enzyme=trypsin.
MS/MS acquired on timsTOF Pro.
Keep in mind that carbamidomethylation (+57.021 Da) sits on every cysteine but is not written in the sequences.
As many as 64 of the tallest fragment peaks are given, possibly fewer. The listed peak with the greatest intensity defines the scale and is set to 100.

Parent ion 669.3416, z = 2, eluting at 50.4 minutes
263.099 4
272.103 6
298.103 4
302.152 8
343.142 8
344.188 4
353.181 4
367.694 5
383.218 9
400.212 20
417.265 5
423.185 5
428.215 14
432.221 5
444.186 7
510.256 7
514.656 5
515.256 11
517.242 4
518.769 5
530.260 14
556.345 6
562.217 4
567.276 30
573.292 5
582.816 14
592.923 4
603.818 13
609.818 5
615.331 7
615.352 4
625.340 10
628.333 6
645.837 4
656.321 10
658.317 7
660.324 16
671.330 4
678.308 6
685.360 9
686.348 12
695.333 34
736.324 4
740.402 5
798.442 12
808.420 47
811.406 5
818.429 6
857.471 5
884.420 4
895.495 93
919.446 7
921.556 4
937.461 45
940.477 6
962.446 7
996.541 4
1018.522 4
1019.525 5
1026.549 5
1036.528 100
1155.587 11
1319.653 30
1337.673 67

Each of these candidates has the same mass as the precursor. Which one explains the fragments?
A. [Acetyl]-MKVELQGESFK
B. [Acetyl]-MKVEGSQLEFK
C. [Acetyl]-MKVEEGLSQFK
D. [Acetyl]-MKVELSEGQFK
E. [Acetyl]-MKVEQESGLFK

Pick A, [Acetyl]-MKVELQGESFK.

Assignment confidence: 95%
Ion assignments: 302.152 -> b2, 428.215 -> ELQG internal, 510.256 -> y4, 518.769 -> y9++, 530.260 -> b4, 567.276 -> y5, 582.816 -> y10++, 625.340 -> b5-H2O, 678.308 -> y6-NH3, 695.333 -> y6, 808.420 -> y7, 811.406 -> b7-NH3, 919.446 -> y8-H2O, 937.461 -> y8, 1018.522 -> y9-H2O, 1019.525 -> y9-H2O 13C, 1036.528 -> y9, 1337.673 -> precursor